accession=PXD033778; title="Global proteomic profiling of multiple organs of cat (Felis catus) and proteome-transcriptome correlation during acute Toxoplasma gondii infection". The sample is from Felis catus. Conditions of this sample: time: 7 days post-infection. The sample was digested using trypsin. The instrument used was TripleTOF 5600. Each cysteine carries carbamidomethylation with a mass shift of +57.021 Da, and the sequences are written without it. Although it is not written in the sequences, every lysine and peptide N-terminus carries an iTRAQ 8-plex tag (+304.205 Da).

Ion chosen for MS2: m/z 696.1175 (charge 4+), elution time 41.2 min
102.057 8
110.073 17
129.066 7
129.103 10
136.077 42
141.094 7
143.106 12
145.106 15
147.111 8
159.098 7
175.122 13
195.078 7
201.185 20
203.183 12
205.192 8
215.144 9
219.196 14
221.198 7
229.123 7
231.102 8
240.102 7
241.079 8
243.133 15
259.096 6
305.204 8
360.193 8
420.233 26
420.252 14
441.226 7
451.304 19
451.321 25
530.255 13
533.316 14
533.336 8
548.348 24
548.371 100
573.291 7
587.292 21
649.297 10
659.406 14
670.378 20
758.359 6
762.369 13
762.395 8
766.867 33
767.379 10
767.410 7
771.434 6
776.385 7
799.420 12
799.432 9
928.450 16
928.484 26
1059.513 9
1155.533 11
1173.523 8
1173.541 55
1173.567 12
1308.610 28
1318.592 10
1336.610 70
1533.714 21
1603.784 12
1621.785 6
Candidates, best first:
- DLHEEMNYITAIIEEQPK - high, 99%
Elemental formula: C109[13C]14H197N29[15N]2O39S | Theoretical neutral mass: 2780.4516 Da | Mass error: -3.8 ppm | Bond coverage: 11 of 17 | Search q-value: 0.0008 | Source protein: Protein farnesyltransferase/geranylgeranyltransferase type-1 subunit alpha (FNTA, A0ABI7YEF4) | Protein positions: 149-166 | Neutral mass: 2780.441 Da
Fragment ions: 451.321 [y1], 548.371 [y2], 420.233 [b1], 533.316 [b2], 670.378 [b3], 799.420 [b4], 928.484 [b5], 1059.513 [b6], 530.255 [b6²⁺], 1173.541 [b7], 1336.610 [b8], 1621.785 [b11], 659.406 [y3-NH3], 1155.533 [b7-H2O], 1318.592 [b8-H2O], 1533.714 [b10-NH3], 766.867 [b10-H2O²⁺], 1603.784 [b11-H2O], 1308.610 [a8], 243.133 [int(IE)], 110.073 [immonium H], 136.077 [immonium Y]